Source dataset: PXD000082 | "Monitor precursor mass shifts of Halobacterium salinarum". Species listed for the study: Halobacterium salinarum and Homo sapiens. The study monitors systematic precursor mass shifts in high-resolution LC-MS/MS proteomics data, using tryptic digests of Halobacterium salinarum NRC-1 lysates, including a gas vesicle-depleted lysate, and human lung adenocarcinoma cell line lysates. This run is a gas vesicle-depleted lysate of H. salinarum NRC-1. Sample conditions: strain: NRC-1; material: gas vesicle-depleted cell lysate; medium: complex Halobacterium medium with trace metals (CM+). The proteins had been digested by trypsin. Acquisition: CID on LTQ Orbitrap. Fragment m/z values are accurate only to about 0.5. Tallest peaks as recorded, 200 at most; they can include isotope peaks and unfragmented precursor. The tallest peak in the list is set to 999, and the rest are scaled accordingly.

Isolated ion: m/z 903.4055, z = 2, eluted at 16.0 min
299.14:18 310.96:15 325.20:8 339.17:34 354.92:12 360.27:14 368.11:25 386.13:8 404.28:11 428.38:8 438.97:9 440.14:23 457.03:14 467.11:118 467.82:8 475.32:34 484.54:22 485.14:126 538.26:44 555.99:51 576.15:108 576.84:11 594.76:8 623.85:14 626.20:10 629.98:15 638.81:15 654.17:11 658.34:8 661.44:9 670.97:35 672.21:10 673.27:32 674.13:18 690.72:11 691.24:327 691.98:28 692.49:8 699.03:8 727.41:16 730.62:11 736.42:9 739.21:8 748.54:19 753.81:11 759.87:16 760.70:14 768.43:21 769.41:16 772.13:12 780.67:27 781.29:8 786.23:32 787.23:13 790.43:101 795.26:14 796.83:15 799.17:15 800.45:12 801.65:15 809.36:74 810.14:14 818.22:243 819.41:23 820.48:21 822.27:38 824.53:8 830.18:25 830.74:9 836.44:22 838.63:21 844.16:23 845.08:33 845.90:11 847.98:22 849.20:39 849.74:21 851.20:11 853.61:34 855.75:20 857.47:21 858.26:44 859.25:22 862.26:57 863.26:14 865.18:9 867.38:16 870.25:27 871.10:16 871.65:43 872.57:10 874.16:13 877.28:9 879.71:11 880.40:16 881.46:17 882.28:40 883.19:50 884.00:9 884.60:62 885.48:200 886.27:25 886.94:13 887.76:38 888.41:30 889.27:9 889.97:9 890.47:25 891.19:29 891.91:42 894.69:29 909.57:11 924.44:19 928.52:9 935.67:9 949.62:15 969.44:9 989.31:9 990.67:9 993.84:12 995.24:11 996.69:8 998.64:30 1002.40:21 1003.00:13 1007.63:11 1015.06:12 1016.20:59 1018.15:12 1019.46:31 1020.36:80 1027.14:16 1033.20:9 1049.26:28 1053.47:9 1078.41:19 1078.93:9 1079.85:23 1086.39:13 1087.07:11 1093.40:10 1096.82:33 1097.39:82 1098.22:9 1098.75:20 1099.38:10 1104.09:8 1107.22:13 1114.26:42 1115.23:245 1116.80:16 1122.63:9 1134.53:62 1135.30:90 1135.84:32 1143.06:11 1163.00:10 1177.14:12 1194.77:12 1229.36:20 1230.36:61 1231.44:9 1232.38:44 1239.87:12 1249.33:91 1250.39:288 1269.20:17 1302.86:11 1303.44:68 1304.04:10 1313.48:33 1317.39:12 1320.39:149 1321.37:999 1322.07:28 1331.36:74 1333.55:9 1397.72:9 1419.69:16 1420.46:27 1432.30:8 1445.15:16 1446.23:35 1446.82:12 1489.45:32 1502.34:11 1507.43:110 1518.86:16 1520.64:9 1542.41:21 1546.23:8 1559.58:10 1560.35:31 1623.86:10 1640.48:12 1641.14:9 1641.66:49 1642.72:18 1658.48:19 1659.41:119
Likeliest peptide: AVQSVADDN[+0.9840]DVDTDNVK [0.95]
Modified residues: deamidation on N9
Molecular formula: C72H116N20O34
Share of listed intensity explained: 52%
Cleavages seen: 13 of 16
Protein match: Thermosome subunit alpha (thsA, Q9HN70)
Residues: 182-198
Organism: Halobacterium salinarum
Labelled peaks: y12 at 1321.37, y6 at 691.24, y11 at 1250.39, b11 at 1115.23, y15^2+ at 818.22, b5 at 485.14, b16 at 1659.41, b5-H2O at 467.11, y14 at 1507.43, y5 at 576.15, y7 at 790.43, y10 at 1135.30, b11-H2O at 1097.39, y9 at 1020.36, b13 at 1331.36, b12 at 1230.36, b10 at 1016.20, b9-H2O at 883.19, b16-H2O at 1641.66, y11-H2O at 1232.38, b6-H2O at 538.26, b13-H2O at 1313.48, y14-H2O at 1489.45, b8 at 786.23, b15 at 1560.35, y13 at 1420.46, b4-H2O at 368.11, y9-H2O at 1002.40, b15-H2O at 1542.41, b16-H2O iso1 at 1642.72, b8 iso1 at 787.23, b12 iso1 at 1231.44, b9-H2O iso1 at 884.00, b11-H2O iso1 at 1098.22